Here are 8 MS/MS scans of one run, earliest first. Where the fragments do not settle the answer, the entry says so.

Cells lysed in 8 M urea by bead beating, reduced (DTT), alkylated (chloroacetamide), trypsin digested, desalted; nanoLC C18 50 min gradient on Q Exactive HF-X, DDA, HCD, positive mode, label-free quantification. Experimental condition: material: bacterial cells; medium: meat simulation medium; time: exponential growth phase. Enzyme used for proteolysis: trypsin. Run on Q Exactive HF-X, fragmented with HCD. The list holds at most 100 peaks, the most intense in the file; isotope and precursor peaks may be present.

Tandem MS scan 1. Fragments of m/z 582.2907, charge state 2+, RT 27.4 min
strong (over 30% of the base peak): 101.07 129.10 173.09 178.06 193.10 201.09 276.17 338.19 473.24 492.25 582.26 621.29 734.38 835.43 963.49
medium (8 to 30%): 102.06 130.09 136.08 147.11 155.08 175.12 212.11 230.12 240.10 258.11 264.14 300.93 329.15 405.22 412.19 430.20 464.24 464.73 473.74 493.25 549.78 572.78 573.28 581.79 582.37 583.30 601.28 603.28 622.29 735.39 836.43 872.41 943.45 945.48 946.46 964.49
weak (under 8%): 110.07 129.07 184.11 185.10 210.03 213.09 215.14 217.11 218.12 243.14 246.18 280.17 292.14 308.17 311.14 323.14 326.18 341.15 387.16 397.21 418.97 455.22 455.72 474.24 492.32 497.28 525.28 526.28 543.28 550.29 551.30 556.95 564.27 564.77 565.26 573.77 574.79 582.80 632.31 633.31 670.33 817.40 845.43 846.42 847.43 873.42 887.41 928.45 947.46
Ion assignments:
y1 +R	175.12
y2 +T	276.17
y3 +E	405.22
y4 +S	492.25
y5 +E	621.29
y6 +L	734.38
y7 +T	835.43
y8 +Q	963.49
b2 +AE	201.09
b3 +Q	329.15
b4 +T	430.20
b5 +L	543.28
y5-H2O	603.28
y8-H2O	945.48
y8-NH3	946.46
y8-H2O²⁺	473.24
b3-H2O	311.14
b4-H2O	412.19
b5-H2O	525.28
a2	173.09
parent-H2O²⁺	573.28
internal QT-H2O	212.11
internal TL	215.14
internal QT	230.12
internal EQ-H2O	240.10
internal LE	243.14
internal EQ	258.11
immonium Q	101.07
immonium E	102.06
y8-H2O²⁺ 13C	473.74
y8-H2O²⁺ 13C2	474.24
y4 13C	493.25
y5 13C	622.29
y6 13C	735.39
y7 13C	836.43
y8-NH3 13C	947.46
y8 13C	964.49
Plausible peptides:
#1 AEQTLESETR | 0.99

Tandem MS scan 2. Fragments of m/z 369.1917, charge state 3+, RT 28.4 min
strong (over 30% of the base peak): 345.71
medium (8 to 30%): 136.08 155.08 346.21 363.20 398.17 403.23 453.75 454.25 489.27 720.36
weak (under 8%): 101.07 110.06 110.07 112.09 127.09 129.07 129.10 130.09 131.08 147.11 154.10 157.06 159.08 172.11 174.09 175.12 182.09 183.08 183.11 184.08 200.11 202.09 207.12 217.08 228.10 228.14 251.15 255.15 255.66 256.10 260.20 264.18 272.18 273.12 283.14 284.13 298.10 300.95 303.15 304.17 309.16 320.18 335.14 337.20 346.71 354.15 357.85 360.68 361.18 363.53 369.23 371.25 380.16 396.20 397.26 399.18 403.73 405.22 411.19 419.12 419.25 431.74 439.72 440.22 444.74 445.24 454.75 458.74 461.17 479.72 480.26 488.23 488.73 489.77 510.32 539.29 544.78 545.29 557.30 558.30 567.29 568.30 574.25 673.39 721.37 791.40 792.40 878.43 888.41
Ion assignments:
y1 +K	147.11
y2 +L	260.20
y3 +H	397.26
y4 +C(cam)	557.30
y5 +Y	720.36
y5²⁺	360.68
y6 +A	791.40
y6²⁺	396.20
y7 +S	878.43
y7²⁺	439.72
b2 +IN	228.14
y1-H2O	129.10
y1-NH3	130.09
y8-NH3²⁺	488.23
immonium H	110.07
immonium Y	136.08
y5²⁺ 13C	361.18
y7²⁺ 13C	440.22
y8-NH3²⁺ 13C	488.73
y4 13C	558.30
y5 13C	721.37
y6 13C	792.40
Plausible peptides:
#1 INSAYC(cam)HLK | 0.99

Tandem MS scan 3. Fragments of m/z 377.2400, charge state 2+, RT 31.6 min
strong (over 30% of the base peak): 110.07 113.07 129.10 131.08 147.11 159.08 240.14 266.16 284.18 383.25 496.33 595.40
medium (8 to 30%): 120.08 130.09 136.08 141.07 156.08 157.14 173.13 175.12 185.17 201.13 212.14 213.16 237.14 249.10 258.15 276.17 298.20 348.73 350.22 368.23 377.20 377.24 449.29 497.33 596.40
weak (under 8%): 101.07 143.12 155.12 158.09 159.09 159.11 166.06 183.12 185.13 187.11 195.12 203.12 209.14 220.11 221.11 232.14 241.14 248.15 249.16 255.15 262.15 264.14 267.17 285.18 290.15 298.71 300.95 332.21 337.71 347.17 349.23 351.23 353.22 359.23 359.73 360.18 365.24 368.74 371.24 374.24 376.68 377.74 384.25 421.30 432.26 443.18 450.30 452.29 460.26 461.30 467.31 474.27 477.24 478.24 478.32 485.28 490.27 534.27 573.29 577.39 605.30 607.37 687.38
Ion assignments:
y1 +K	147.11
b2 +TV	201.13
y1-NH3	130.09
y2-NH3	187.11
b2-H2O	183.12
a2	173.13
parent-H2O²⁺	368.23
immonium H	110.07
parent-H2O²⁺ 13C	368.74
Plausible peptides:
#1 TVLVHGK | 0.70
#2 other | 0.30

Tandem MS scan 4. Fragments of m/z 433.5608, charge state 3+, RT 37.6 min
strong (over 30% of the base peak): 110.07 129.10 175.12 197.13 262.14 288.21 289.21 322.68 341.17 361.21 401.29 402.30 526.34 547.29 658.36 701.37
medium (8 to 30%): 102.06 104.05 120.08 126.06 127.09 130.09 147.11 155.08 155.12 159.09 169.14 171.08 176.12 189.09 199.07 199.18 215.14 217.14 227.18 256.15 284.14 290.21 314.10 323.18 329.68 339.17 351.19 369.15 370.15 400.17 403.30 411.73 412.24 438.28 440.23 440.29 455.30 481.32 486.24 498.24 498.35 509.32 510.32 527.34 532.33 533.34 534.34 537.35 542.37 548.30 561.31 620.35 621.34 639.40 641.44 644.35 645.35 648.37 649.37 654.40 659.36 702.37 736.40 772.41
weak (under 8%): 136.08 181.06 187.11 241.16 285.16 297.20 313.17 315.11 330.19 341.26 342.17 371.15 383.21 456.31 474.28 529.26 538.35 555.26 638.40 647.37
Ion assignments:
y1 +R	175.12
y4 +EVA	474.28
y5 +S	561.31
y6 +P	658.36
y6²⁺	329.68
y9²⁺ +DFH	529.26
b3-H2O	339.17
b4-H2O	486.24
immonium E	102.06
immonium H	110.07
immonium F	120.08
y1 13C	176.12
y6²⁺ 13C	330.19
y6 13C	659.36
Plausible peptides:
#1 QLDFHPSEVAR | 0.90

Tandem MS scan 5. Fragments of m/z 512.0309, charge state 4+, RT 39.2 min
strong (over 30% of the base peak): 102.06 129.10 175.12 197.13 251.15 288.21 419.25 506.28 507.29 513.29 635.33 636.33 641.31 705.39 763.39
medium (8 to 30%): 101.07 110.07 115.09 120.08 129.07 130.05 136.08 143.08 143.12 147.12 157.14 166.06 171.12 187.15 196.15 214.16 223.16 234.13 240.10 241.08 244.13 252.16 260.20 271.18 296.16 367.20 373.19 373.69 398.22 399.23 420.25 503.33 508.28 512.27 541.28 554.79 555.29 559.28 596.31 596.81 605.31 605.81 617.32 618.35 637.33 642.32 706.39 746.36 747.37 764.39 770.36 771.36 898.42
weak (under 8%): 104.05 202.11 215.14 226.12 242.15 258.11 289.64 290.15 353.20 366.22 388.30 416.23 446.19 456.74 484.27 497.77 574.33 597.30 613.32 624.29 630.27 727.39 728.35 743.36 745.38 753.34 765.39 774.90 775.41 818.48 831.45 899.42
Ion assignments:
y1 +K	147.12
y2 +L	260.20
y3 +K	388.30
y4 +D	503.33
y6 +SD	705.39
y6²⁺	353.20
y7 +I	818.48
y13²⁺	774.90
b2 +QI	242.15
y1-H2O	129.10
b3-NH3	296.16
b4-H2O	366.22
b4-NH3	367.20
b8-H2O²⁺	416.23
b9-H2O²⁺	497.77
b10-H2O²⁺	554.79
b11-H2O²⁺	605.31
a1	101.07
a2	214.16
internal SDDK	446.19
immonium H	110.07
immonium Y	136.08
b10-H2O²⁺ 13C	555.29
b11-H2O²⁺ 13C	605.81
y6 13C	706.39
Plausible peptides:
#1 QIAALTNHYNTISDDKLK | 0.90
Probable second peptide in the scan: LHFNEEQESMIR, 3+, precursor 511.58. Ions: y1 175.12, b2 251.15, y2 288.21, b3 398.22, y3 419.25, y4 506.28, b4 512.27, y5 635.33, b5 641.31, y6 763.39, b6 770.36, b7 898.42

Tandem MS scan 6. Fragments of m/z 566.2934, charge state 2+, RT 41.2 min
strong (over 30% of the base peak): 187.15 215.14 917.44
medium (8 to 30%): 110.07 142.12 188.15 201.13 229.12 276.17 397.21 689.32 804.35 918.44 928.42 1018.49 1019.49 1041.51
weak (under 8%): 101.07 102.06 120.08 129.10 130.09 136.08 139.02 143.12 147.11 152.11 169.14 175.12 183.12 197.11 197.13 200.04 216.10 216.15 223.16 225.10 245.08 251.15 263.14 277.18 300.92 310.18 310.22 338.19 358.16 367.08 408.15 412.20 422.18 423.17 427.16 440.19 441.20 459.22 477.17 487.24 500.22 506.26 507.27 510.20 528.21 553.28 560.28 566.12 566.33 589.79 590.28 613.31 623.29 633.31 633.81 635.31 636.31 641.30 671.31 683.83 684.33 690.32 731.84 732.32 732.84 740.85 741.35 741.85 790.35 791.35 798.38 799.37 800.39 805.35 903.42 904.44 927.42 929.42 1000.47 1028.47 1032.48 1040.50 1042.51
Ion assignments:
y1 +K	147.11
y2 +Y	310.18
y3 +S	397.21
y4 +Y	560.28
y6 +DE	804.35
y7 +I	917.44
y7²⁺	459.22
y8 +T	1018.49
b2 +IT	215.14
y1-H2O	129.10
y1-NH3	130.09
y5-H2O	671.31
y8-H2O	1000.47
b2-H2O	197.13
b3-H2O	310.22
a2	187.15
internal ID-CO	201.13
internal ID	229.12
internal DE	245.08
internal IDE	358.16
internal DEY	408.15
immonium E	102.06
immonium Y	136.08
a2 13C	188.15
b2 13C	216.15
y6 13C	805.35
y7 13C	918.44
y8 13C	1019.49
Plausible peptides:
#1 ITIDEYSYK | 0.90

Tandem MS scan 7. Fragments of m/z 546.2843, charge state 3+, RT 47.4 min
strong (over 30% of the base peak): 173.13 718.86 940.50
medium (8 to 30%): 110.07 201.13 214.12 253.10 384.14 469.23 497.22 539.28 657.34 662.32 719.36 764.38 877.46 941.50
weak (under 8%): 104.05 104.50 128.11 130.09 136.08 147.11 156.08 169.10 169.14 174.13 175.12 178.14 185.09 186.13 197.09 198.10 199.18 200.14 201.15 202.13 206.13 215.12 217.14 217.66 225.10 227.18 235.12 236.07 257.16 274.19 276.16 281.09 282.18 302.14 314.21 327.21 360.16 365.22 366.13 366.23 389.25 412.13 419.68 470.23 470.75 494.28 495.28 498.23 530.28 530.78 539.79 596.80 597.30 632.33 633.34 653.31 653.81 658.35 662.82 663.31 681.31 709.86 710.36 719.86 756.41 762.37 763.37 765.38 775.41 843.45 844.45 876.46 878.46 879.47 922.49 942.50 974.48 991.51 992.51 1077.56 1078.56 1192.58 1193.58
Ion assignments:
y1 +R	175.12
y2 +V	274.19
y4 +GY	494.28
y5 +Y	657.34
y6 +V	756.41
y7 +S	843.45
y8 +P	940.50
y8²⁺	470.75
y9 +H	1077.56
y9²⁺	539.28
y10 +D	1192.58
y10²⁺	596.80
y11²⁺ +M	662.32
y12²⁺ +L	718.86
y13²⁺ +L	775.41
b2 +SL	201.13
b3 +L	314.21
y2-NH3	257.16
y8-H2O	922.49
y9-H2O²⁺	530.28
y11-H2O²⁺	653.31
y12-H2O²⁺	709.86
a2	173.13
internal PS	185.09
internal LL-CO	199.18
internal DH-CO	225.10
internal LL	227.18
internal HP	235.12
internal DH	253.10
internal LMD	360.16
internal MDH	384.14
internal LMDH	497.22
immonium M	104.05
immonium H	110.07
immonium Y	136.08
a2 13C	174.13
b2 13C	202.13
y4 13C	495.28
internal LMDH 13C	498.23
y9-H2O²⁺ 13C	530.78
y9²⁺ 13C	539.79
y10²⁺ 13C	597.30
y11-H2O²⁺ 13C	653.81
y11²⁺ 13C	662.82
y12-H2O²⁺ 13C	710.36
y12²⁺ 13C	719.36
y12²⁺ 13C2	719.86
y7 13C	844.45
y8 13C	941.50
y8 13C2	942.50
y9 13C	1078.56
y10 13C	1193.58
Plausible peptides:
#1 SLLMDHPSVYGYVR | 0.99
Probable second peptide in the scan: VNLMNELEK, 2+, precursor 545.29. Ions: y1 147.11, b2 214.12, y2 276.16, b3 327.21, y3 389.25, y5 632.33, y6 763.37, y7 876.46

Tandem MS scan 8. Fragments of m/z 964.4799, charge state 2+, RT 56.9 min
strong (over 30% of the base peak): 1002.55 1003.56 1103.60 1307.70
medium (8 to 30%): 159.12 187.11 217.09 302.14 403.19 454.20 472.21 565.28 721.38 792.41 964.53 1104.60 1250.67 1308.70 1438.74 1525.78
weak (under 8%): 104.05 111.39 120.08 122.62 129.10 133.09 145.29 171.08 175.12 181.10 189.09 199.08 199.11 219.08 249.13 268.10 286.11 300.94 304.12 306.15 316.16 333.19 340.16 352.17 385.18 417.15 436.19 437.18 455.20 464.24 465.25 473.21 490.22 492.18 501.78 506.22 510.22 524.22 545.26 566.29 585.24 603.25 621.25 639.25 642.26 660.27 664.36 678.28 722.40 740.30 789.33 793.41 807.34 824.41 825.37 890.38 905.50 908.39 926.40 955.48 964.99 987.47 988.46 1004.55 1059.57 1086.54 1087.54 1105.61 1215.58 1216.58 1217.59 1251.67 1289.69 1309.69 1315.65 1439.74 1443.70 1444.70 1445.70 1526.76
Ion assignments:
y1 +R	175.12
y3 +GT	333.19
y4 +M	464.24
y5 +T	565.28
y6 +V	664.36
y7 +G	721.38
y8 +A	792.41
y9 +L	905.50
y10 +P	1002.55
y10²⁺	501.78
y11 +T	1103.60
y12 +F	1250.67
y13 +G	1307.70
y14 +M	1438.74
y15 +S	1525.78
b2 +SV	187.11
b3 +D	302.14
b4 +T	403.19
b5 +S	490.22
b7 +MG	678.28
b9 +FT	926.40
y13-H2O	1289.69
b4-H2O	385.18
b5-H2O	472.21
b6-H2O	603.25
b7-H2O	660.27
b8-H2O	807.34
b9-H2O	908.39
a2	159.12
parent-H2O²⁺	955.48
internal TS-H2O	171.08
internal TP-H2O	181.10
internal TS	189.09
internal DT-H2O	199.08
internal TP	199.11
internal DT	217.09
internal SM	219.08
internal FT	249.13
internal DTS-H2O	286.11
internal DTS	304.12
internal GFT	306.15
internal VDT	316.16
immonium M	104.05
immonium F	120.08
b5-H2O 13C	473.21
y5 13C	566.29
y8 13C	793.41
y10 13C	1003.56
y10 13C2	1004.55
y11 13C	1104.60
y11 13C2	1105.61
y12 13C	1251.67
y13 13C	1308.70
y14 13C	1439.74
Plausible peptides:
#1 SVDTSMGFTPLAGVTMGTR | 0.99